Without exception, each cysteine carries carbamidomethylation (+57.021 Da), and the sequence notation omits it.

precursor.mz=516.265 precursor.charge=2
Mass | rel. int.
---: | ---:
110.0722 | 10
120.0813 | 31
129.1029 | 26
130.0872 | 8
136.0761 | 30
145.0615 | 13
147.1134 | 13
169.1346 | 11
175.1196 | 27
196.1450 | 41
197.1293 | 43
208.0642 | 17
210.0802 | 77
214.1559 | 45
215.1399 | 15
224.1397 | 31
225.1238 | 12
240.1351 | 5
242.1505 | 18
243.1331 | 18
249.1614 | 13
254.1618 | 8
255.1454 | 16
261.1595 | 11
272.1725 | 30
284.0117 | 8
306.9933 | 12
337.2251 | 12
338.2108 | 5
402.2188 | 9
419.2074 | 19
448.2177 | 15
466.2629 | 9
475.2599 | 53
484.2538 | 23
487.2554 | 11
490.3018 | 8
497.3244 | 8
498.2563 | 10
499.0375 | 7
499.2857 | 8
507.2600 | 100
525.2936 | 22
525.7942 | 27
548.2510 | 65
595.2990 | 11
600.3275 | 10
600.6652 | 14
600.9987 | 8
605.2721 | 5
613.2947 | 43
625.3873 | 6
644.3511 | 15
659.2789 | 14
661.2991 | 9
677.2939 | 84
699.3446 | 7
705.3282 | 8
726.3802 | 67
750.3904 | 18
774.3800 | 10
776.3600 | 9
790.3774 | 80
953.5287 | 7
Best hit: QLLEEM(ox)PR, probability 99%
Modified residues: oxidation on M6; Chemical formula: C43H74N12O15S; Bond coverage: 6 of 7; From protein: Bridging integrator 3 (BIN3, Q9NQY0); Location: 178-185; Species: Homo sapiens; Residues whose order the peaks leave open: Q1-L2
Peak annotations: 507.2600 -> prec-H2O 2+, 677.2939 -> y5, 790.3774 -> y6, 726.3802 -> y6-CH4SO, 548.2510 -> y4, 214.1559 -> a2, 613.2947 -> y5-CH4SO, 224.1397 -> b2-H2O, 272.1725 -> y2, 175.1196 -> y1, 484.2538 -> y4-CH4SO, 419.2074 -> y3, 242.1505 -> b2, 243.1331 -> int(LE), 255.1454 -> y2-NH3, 215.1399 -> int(LE-CO), 659.2789 -> y5-H2O, 337.2251 -> b3-H2O, 225.1238 -> b2-NH3, 466.2629 -> b4-H2O, 254.1618 -> y2-H2O, 338.2108 -> b3-NH3

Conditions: The sample was taken from Homo sapiens. Digestion was done with trypsin. Fragmentation | HCD.